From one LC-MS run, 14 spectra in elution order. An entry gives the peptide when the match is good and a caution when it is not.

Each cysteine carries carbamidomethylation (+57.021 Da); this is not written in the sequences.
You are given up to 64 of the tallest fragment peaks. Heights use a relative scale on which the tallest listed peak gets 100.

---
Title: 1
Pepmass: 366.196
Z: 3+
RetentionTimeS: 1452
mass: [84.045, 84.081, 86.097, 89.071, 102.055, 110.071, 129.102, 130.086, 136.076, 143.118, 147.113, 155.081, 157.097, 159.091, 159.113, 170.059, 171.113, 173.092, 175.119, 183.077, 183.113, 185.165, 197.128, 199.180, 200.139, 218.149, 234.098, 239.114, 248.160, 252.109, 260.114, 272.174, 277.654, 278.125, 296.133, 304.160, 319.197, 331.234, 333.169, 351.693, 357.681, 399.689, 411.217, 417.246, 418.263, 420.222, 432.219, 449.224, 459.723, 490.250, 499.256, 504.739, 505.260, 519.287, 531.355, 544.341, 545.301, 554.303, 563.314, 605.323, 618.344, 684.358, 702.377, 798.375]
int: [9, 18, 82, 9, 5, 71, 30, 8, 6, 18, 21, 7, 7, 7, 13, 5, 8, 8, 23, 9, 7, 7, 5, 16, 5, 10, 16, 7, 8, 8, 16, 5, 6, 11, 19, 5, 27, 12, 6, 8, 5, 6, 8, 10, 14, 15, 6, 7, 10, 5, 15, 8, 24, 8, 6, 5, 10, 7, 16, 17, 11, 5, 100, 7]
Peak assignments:
- 175.12: y1
- 605.32: y5
- 702.38: y6
- 351.69: y6^2
- 420.22: y7^2
- 499.26: y9^2
- 157.10: b2
- 490.25: y9-H2O^2
- 129.10: a2
- 239.11: TH internal
- 278.13: GTH-H2O internal
- 296.13: GTH internal
- 84.05: immonium E-H2O
- 86.10: immonium L/I
- 102.06: immonium E
- 110.07: immonium H
Match: VGTHPSELTR
Match confidence: 99%
Chemical formula: C46H77N15O16 | Species: Amycolatopsis mediterranei | Precursor neutral mass: 1095.566 Da | Order taken from the database: S6-T9

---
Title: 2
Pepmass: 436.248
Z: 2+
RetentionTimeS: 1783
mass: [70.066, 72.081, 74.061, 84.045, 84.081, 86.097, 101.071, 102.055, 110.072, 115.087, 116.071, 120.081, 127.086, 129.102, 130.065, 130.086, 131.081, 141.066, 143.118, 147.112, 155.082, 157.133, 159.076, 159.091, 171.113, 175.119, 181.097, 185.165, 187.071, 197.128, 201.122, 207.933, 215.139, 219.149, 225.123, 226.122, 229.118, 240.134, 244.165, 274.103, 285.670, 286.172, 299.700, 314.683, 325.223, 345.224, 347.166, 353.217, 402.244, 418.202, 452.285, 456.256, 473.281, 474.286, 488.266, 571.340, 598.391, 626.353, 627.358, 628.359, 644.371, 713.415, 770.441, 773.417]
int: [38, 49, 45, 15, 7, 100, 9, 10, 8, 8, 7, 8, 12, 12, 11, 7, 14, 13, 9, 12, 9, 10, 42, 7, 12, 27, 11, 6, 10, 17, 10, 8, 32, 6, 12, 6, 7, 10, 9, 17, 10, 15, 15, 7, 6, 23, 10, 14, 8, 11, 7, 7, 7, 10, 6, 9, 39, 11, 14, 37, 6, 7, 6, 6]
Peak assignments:
- 147.11: y1
- 598.39: y6
- 299.70: y6^2
- 713.42: y7
- 770.44: y8
- 159.08: b2
- 274.10: b3
- 129.10: y1-H2O
- 130.09: y1-NH3
- 141.07: b2-H2O
- 74.06: a1
- 131.08: a2
- 240.13: PAA internal
- 353.22: PAAL internal
- 452.29: PAALV internal
- 70.07: immonium P
- 72.08: immonium V
- 84.08: immonium K-NH3
- 86.10: immonium L/I
Match: TGDPAALVK
Match confidence: 99%
Chemical formula: C38H66N10O13 | Species: Amycolatopsis mediterranei | Precursor neutral mass: 870.481 Da | Order taken from the database: P4-V8

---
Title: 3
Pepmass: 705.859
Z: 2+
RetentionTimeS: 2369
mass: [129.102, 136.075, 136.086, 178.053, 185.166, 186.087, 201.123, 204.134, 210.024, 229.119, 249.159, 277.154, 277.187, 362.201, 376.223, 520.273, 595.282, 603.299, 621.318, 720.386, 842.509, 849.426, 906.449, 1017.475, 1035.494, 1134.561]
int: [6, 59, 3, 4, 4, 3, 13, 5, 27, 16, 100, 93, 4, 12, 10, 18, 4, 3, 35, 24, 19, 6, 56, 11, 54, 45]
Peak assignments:
- 204.13: y2
- 362.20: y4
- 520.27: y6
- 621.32: y7
- 720.39: y8
- 849.43: y9
- 906.45: y10
- 1035.49: y11
- 1134.56: y12
- 277.15: b2
- 376.22: b3
- 129.10: y1-H2O
- 1017.48: y11-H2O
- 249.16: a2
- 201.12: VT internal
- 229.12: VE internal
- 136.08: immonium Y
Match: YLVEGEVTGTSAGK
Match confidence: 99%
Chemical formula: C61H99N15O23 | Species: Amycolatopsis mediterranei | Precursor neutral mass: 1409.703 Da | Order taken from the database: Y1-L2, G9-T10, S11-A12, G13-K14

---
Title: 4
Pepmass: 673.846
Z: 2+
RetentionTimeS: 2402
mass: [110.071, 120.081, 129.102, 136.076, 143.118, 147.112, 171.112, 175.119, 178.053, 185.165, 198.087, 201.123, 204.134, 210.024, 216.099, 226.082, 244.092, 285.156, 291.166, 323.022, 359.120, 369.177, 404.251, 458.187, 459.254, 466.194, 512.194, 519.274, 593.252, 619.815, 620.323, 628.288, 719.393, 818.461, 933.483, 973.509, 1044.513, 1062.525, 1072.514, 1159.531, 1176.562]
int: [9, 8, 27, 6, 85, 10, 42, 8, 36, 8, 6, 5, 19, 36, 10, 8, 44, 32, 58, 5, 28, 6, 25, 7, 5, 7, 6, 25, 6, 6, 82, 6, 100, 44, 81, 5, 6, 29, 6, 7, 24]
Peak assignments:
- 147.11: y1
- 204.13: y2
- 291.17: y3
- 404.25: y4
- 519.27: y5
- 620.32: y6
- 719.39: y7
- 818.46: y8
- 933.48: y9
- 1062.53: y10
- 1176.56: y11
- 171.11: b2
- 285.16: b3
- 628.29: b6
- 129.10: y1-H2O
- 1044.51: y10-H2O
- 1159.53: y11-NH3
- 512.19: b5-NH3
- 143.12: a2
- 201.12: VT internal
- 216.10: NE-CO internal
- 226.08: NE-H2O internal
- 244.09: NE internal
- 359.12: NED internal
- 458.19: NEDV internal
Match: GLNEDVVTDISGK
Match confidence: 99%
Chemical formula: C56H95N15O23 | Species: Amycolatopsis mediterranei | Precursor neutral mass: 1345.677 Da | Order taken from the database: G1-L2

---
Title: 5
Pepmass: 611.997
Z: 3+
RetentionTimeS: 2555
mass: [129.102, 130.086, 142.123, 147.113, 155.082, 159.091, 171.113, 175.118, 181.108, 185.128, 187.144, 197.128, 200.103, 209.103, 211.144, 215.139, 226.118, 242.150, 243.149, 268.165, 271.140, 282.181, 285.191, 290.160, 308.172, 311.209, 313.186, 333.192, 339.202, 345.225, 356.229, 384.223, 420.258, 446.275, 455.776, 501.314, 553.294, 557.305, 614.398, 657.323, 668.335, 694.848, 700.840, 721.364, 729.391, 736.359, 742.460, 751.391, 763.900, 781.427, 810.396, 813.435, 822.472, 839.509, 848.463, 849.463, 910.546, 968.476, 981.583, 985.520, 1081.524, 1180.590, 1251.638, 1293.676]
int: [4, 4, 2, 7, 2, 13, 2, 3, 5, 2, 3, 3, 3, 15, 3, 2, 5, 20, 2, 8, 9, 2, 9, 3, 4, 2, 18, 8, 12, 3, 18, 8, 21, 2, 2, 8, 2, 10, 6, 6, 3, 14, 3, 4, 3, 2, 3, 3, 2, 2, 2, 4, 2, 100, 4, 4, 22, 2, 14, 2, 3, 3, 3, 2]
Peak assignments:
- 147.11: y1
- 333.19: y2
- 446.28: y3
- 729.39: y6
- 557.31: y9^2
- 763.90: y13^2
- 813.44: y14^2
- 209.10: b2
- 308.17: b3
- 721.36: b7
- 553.29: b10^2
- 694.85: b13^2
- 751.39: b14^2
- 129.10: y1-H2O
- 130.09: y1-NH3
- 290.16: b3-H2O
- 181.11: a2
- 159.09: immonium W
Match: HAVLQGDLRDPADIWK
Match confidence: 90%
Chemical formula: C82H128N24O24 | Species: Amycolatopsis mediterranei | Precursor neutral mass: 1832.969 Da | Order taken from the database: H1-A2, L4-D7, L8-D10, P11-D13
Likely also present: AGLAAPQIGVGLR, 2+, precursor 611.87. Ions: y1 175.12, b3 242.15, b4 313.19, y3 345.23, b5 384.22, y5 501.31, y6 614.40, y7 742.46, y8 839.51, y9 910.55, y10 981.58

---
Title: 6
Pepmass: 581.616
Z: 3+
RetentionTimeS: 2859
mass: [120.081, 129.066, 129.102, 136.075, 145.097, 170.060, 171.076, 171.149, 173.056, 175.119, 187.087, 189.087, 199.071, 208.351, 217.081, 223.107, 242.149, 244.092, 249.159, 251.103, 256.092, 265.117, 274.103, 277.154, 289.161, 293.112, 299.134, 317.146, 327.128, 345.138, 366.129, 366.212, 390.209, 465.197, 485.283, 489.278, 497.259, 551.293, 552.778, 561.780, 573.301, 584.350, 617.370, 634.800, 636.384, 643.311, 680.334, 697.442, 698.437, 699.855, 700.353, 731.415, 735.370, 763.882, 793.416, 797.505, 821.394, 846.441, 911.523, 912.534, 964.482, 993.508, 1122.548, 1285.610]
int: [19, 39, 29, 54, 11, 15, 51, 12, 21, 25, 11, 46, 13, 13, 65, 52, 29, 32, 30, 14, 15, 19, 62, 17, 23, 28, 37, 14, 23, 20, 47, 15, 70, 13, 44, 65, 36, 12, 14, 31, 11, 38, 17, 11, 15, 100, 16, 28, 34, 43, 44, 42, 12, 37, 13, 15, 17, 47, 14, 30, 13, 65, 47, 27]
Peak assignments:
- 175.12: y1
- 289.16: y3
- 390.21: y4
- 489.28: y5
- 617.37: y6
- 731.42: y7
- 366.21: y7^2
- 846.44: y8
- 993.51: y9
- 497.26: y9^2
- 1122.55: y10
- 561.78: y10^2
- 1285.61: y11
- 643.31: y11^2
- 699.86: y12^2
- 735.37: y13^2
- 763.88: y14^2
- 821.39: y15^2
- 217.08: b2
- 274.10: b3
- 345.14: b4
- 552.78: y10-H2O^2
- 634.80: y11-NH3^2
- 199.07: b2-H2O
- 256.09: b3-H2O
- 327.13: b4-H2O
- 189.09: a2
- 317.15: a4
- 129.07: GA internal
- 173.06: DG internal
- 242.15: GAL internal
- 244.09: DGA internal
- 249.16: LY-CO internal
- 265.12: YE-CO internal
- 277.15: LY internal
- 293.11: YE internal
- 120.08: immonium F
- 136.08: immonium Y
- 700.35: y12^2 13C
Match: TDGALYEFDNKVTGGR
Match confidence: 99%
Chemical formula: C75H115N21O27 | Species: Amycolatopsis mediterranei | Precursor neutral mass: 1741.826 Da | Order taken from the database: none

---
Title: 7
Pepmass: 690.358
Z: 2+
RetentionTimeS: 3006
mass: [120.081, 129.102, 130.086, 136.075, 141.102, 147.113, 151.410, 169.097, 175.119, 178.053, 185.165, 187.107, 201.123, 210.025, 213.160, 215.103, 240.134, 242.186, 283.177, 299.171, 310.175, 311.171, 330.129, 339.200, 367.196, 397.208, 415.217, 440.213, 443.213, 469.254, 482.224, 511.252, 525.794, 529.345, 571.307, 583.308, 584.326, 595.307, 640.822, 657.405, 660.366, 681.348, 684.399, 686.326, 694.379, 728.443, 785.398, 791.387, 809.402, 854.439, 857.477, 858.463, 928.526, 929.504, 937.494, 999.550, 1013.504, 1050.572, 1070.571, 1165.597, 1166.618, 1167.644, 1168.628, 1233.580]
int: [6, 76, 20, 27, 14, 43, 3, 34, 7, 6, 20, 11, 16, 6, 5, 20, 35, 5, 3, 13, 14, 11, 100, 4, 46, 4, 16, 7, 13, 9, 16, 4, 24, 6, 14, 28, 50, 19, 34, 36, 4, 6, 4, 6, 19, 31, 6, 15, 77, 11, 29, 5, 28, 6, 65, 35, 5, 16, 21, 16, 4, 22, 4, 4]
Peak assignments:
- 147.11: y1
- 310.18: y2
- 367.20: y3
- 482.22: y4
- 595.31: y5
- 694.38: y6
- 809.40: y7
- 937.49: y8
- 469.25: y8^2
- 1050.57: y9
- 525.79: y9^2
- 1165.60: y10
- 583.31: y10^2
- 640.82: y11^2
- 215.10: b2
- 330.13: b3
- 443.21: b4
- 571.31: b5
- 686.33: b6
- 785.40: b7
- 1013.50: b9
- 1233.58: b11
- 129.10: y1-H2O
- 130.09: y1-NH3
- 791.39: y7-H2O
- 187.11: a2
- 415.22: a4
- 681.35: prec-H2O^2
- 242.19: IK internal
- 136.08: immonium Y
Match: VDDIKDVLDGYK
Match confidence: 99%
Chemical formula: C61H98N14O22 | Species: Amycolatopsis mediterranei | Precursor neutral mass: 1378.701 Da | Order taken from the database: none
Likely also present: VLPAAAEAGAGIIAR, 2+, precursor 690.40. Ions: y1 175.12, b2 213.16, y5 529.35, y7 657.41, y8 728.44, y9 857.48, y11 999.55, y13 1167.64

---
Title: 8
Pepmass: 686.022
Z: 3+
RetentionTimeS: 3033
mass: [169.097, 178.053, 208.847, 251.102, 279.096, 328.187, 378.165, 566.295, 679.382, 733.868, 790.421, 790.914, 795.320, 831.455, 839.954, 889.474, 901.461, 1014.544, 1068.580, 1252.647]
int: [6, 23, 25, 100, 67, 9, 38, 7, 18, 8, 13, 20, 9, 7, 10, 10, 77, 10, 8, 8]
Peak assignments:
- 901.46: y8
- 1014.54: y9
- 733.87: y13^2
- 790.42: y14^2
- 839.95: y15^2
- 889.47: y16^2
- 279.10: b2
- 378.17: b3
- 1252.65: b11
- 251.10: a2
- 328.19: VLD internal
Match: DYVVLDVTHIPEETLNAK
Match confidence: 90%
Chemical formula: C92H146N22O31 | Species: Amycolatopsis mediterranei | Precursor neutral mass: 2055.044 Da | Order taken from the database: D1-Y2, D6-H9, E12-K18

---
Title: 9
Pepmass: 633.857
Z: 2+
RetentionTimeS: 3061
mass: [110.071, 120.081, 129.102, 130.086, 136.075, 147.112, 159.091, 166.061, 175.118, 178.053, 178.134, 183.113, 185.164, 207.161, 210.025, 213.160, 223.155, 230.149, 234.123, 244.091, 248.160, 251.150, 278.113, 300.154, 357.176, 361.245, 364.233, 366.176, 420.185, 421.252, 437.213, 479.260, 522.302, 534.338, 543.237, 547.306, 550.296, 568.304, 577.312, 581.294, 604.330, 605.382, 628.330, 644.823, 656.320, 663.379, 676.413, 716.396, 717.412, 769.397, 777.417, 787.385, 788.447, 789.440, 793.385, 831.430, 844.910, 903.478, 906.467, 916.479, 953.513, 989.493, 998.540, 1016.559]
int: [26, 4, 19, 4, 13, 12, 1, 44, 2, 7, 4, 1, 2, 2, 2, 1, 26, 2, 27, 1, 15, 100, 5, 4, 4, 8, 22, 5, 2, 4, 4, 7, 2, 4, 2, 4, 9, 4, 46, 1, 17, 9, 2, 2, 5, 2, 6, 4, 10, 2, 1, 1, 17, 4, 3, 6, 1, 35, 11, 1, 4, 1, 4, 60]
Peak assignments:
- 147.11: y1
- 248.16: y2
- 361.25: y3
- 547.31: y5
- 604.33: y6
- 717.41: y7
- 788.45: y8
- 903.48: y9
- 1016.56: y10
- 577.31: y11^2
- 251.15: b2
- 364.23: b3
- 479.26: b4
- 550.30: b5
- 663.38: b6
- 777.42: b8
- 906.47: b9
- 129.10: y1-H2O
- 130.09: y1-NH3
- 230.15: y2-H2O
- 998.54: y10-H2O
- 568.30: y11-H2O^2
- 223.16: a2
- 522.30: a5
- 244.09: GGE internal
- 300.15: LDA internal
- 357.18: DALG internal
- 366.18: HLD internal
- 437.21: HLDA internal
- 110.07: immonium H
Match: IHLDALGGELTK
Match confidence: 99%
Chemical formula: C56H95N15O18 | Species: Amycolatopsis mediterranei | Precursor neutral mass: 1265.699 Da | Order taken from the database: none

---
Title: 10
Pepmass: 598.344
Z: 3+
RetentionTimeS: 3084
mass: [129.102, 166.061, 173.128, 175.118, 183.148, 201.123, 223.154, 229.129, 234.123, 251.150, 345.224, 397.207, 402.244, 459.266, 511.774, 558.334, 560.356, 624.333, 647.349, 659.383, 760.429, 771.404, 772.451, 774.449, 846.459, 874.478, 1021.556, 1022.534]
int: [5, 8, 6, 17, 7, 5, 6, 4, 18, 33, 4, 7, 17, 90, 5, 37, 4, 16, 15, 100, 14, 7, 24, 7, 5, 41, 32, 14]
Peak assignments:
- 175.12: y1
- 345.22: y3
- 402.24: y4
- 459.27: y5
- 558.33: y6
- 659.38: y7
- 251.15: b2
- 647.35: b6
- 760.43: b7
- 874.48: b8
- 1021.56: b9
- 229.13: y2-NH3
- 223.15: a2
- 173.13: TV-CO internal
- 201.12: TV internal
- 397.21: PLGE internal
- 624.33: PLGELN internal
Match: LHPLGELNFLTVGGVAR
Match confidence: 90%
Chemical formula: C82H133N23O22 | Species: Amycolatopsis mediterranei | Precursor neutral mass: 1792.010 Da | Order taken from the database: L1-H2, P3-E6, V15-A16

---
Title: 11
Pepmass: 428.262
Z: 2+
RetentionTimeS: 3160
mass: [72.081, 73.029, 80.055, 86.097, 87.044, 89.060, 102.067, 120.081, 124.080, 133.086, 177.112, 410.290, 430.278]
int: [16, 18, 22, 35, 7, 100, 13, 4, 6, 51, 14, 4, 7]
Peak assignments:
- 430.28: y4
- 86.10: immonium L/I
Match: RTPALAAR
Match confidence: 60%
Precursor neutral mass: 854.509 Da

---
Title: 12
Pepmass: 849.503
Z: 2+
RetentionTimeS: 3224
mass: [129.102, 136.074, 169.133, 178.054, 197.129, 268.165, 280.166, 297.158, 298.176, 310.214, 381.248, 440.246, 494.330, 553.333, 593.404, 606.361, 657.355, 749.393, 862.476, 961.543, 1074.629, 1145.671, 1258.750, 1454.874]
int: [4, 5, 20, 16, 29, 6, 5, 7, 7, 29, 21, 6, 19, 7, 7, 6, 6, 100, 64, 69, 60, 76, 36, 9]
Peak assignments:
- 749.39: y7
- 862.48: y8
- 961.54: y9
- 1074.63: y10
- 1145.67: y11
- 1258.75: y12
- 1454.87: y14
- 440.25: b5
- 553.33: b6
- 606.36: b7-H2O
- 169.13: PV-CO internal
- 197.13: PV internal
- 280.17: TPV-H2O internal
- 298.18: TPV internal
- 310.21: PVI internal
- 381.25: PVIA internal
- 494.33: PVIAL internal
- 593.40: PVIALV internal
- 136.07: immonium Y
Match: AATPVIALVLPAATYAR
Match confidence: 90%
Chemical formula: C79H132N20O21 | Precursor neutral mass: 1696.991 Da | Order taken from the database: A1-T3, P4-V5, P11-R17

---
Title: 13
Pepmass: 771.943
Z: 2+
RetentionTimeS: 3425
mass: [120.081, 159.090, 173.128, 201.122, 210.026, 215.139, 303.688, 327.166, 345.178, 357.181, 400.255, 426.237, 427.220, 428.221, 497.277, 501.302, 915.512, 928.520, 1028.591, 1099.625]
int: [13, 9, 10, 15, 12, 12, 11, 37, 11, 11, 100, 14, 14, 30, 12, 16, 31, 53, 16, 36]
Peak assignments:
- 400.26: y4
- 501.30: y5
- 915.51: y9
- 1028.59: y10
- 1099.63: y11
- 345.18: b4
- 327.17: b4-H2O
- 426.24: b5-H2O
- 497.28: b6-H2O
- 173.13: VT-CO internal
- 201.12: VT internal
- 215.14: LT internal
Match: SGVTVAISDVLTPVGK
Match confidence: 90%
Chemical formula: C68H119N17O23 | Species: Amycolatopsis mediterranei | Precursor neutral mass: 1541.871 Da | Order taken from the database: S1-T4, S8-L11, P13-K16

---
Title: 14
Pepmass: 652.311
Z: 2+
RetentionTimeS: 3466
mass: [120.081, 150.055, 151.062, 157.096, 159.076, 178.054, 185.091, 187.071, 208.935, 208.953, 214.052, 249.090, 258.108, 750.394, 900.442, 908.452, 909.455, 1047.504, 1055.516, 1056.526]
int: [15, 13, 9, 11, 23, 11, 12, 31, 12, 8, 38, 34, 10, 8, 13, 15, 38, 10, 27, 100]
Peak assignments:
- 750.39: y5
- 908.45: y7
- 1055.52: y8
- 249.09: b2
- 185.09: b2-CH4SO
- 120.08: immonium F
Match: TM(+15.99)FGTEWFIR
Match confidence: 90%
Chemical formula: C61H86N14O16S | Species: Amycolatopsis mediterranei | Precursor neutral mass: 1302.607 Da | Order taken from the database: T1-M2, G4-T5, E6-R10

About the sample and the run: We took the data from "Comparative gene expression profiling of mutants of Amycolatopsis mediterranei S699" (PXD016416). The sample was taken from Amycolatopsis mediterranei S699. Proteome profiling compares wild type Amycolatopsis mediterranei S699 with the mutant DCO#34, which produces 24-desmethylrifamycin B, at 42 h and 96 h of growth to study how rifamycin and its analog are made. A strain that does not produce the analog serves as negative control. Sample conditions: material: cells. Digest: trypsin. Acquisition instrument: Q Exactive.